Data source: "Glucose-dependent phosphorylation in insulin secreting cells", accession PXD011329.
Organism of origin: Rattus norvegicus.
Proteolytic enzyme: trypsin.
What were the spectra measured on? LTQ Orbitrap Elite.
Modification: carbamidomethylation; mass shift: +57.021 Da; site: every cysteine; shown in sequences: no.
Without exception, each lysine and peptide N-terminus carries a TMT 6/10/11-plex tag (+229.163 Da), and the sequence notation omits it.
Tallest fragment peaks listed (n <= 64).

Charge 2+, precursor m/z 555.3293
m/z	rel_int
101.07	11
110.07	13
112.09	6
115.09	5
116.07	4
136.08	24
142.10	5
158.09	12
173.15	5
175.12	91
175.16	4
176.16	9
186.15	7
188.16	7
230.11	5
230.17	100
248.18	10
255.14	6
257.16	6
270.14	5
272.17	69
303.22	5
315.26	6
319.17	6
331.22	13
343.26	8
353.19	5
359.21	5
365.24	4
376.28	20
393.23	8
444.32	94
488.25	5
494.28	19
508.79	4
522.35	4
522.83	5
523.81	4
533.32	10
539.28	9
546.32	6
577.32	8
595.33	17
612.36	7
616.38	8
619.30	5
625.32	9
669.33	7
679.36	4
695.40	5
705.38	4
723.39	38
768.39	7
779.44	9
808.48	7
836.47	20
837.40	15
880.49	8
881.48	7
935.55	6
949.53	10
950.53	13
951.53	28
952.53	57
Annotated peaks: Imm-Q = 101.07 | Imm-R-NH3 = 112.09 | Imm-Y = 136.08 | y1-NH3 = 158.09 | y1 = 175.12 | cleaved tag = 230.17 | y2-NH3 = 257.16 | a1 = 303.22 | b1 = 331.22 | b2 = 494.28 | parent-H2O++ = 546.32 | b3-H2O = 577.32 | b3 = 595.33 | y5 = 616.38 | a4 = 695.40 | b4-H2O = 705.38 | b4 = 723.39 | y6 = 779.44 | a5 = 808.48 | b5 = 836.47
Suggested sequence: TYTQLVR
Estimated confidence: 99%
Mods: only the fixed ones
Error: -0.3 ppm
Share of listed intensity explained: 43%
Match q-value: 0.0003
Observed mass: 1108.644 Da
Order not shown by the fragments: none